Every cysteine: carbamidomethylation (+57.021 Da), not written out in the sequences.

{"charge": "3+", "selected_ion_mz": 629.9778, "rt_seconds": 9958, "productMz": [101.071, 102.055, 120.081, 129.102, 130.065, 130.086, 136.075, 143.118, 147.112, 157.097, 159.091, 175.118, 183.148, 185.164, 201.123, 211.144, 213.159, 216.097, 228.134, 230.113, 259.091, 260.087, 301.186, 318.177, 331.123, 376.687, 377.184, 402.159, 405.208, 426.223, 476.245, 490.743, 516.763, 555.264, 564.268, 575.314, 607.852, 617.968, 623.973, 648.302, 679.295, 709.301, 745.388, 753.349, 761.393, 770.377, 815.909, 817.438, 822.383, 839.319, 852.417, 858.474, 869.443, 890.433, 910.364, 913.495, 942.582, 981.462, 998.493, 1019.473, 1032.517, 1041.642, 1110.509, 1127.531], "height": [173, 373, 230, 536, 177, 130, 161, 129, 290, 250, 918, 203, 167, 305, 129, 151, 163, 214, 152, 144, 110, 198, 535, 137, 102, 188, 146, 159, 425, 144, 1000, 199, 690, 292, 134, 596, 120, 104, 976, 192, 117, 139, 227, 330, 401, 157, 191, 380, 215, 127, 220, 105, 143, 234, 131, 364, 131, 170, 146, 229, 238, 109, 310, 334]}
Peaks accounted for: 101.071 = a_1, 102.055 = Imm-E, 129.102 = y_1-H2O, 130.086 = y_1-NH3, 147.112 = y_1, 159.091 = Imm-W, 216.097 = int(ASG), 230.113 = a_2, 259.091 = int(EE), 318.177 = y_3, 376.687 = b_6-H2O++, 405.208 = y_4, 426.223 = b_7-H2O++, 476.245 = y_5, 490.743 = b_8-H2O++, 555.264 = b_9-H2O++, 564.268 = b_9++, 575.314 = y_6, 623.973 = precursor-H2O+++, 648.302 = b_10-H2O++, 753.349 = b_6-NH3, 761.393 = y_7, 770.377 = b_6, 815.909 = y_14++, 852.417 = b_7-NH3, 869.443 = b_7, 890.433 = y_8, 981.462 = b_8-NH3, 998.493 = b_8, 1019.473 = y_9, 1110.509 = b_9-NH3, 1127.531 = b_9
Top hit: QEVRQEVEEWVASGNK - very strong, 99%
PTMs: none | Calculated mass: 1886.9123 Da | Error: -0.4 ppm | Intensity explained: 60% | Backbone bonds with an ion: 10 of 15 | From protein: Bifunctional methylenetetrahydrofolate dehydrogenase/cyclohydrolase, mitochondrial (MTHFD2, P13995) | Protein positions: 51-66 | Protein's organism: Homo sapiens | Residues whose order the peaks leave open: Q1-E2, V3-E6, G14-N15

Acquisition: The sample under study is from Homo sapiens. Recorded for this sample: material: primary fallopian tube epithelial cells. Proteins were proteolysed with trypsin. The spectra were recorded with HCD fragmentation.